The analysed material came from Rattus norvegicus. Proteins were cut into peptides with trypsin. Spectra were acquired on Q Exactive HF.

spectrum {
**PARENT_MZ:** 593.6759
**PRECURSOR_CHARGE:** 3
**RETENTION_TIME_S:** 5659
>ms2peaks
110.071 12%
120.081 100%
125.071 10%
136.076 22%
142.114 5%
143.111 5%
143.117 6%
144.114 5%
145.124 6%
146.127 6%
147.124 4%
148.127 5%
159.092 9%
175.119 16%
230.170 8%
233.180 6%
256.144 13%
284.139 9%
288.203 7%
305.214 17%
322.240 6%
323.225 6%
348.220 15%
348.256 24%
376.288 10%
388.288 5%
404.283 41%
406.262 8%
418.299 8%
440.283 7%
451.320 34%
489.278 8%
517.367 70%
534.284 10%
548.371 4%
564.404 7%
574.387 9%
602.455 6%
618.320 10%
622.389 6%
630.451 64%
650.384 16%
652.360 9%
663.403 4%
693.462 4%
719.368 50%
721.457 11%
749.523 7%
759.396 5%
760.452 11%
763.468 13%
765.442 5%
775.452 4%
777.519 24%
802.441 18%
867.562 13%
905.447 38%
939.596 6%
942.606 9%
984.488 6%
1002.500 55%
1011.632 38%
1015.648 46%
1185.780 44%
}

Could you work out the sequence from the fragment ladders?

The 3+ precursor at m/z 593.6759 corresponds to a neutral mass of 1778.006 Da.

Take water plus a proton (19.018) as the start and read the y series from the C-terminus:
y1 175.119: +156.101 = R
y ion 489.278: +314.159 = an unassigned stretch
y ion 618.320: +129.042 = E
y ion 719.368: +101.048 = T
y ion 905.447: +186.079 = W
y ion 1002.500: +97.053 = P
Difference between MH+ and the last y ion: 776.51 = an unassigned stretch

b series, reading in from the N-terminus, initial value a proton (1.007):
b1 404.283: +403.276 = V with the terminal +304.21
b2 517.367: +113.084 = L/I
b3 630.451: +113.084 = L/I
b4 777.519: +147.068 = F

Reading, N- to C-terminus: [+304.2071]-VLLFPWTE[314.159]R (unresolved stretches are given as masses). L is written for L/I.

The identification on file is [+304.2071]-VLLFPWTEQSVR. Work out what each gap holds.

314.159 Da is QSV, whose residues add up to 314.159.
The peptide's calculated mass is 1778.005 Da.

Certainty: 99%
Ion assignments: F immonium at 120.081; W immonium at 159.092; y1 at 175.119; int PW-28 at 256.144; int PW at 284.139; intact tag at 305.214; a1 at 376.288; b1 at 404.283; y4 at 489.278; b2 at 517.367; a3 at 602.455; y5 at 618.320; b3 at 630.451; y6 at 719.368; a4 at 749.523; b4 at 777.519; y7 at 905.447; y8-18 at 984.488; y8 at 1002.500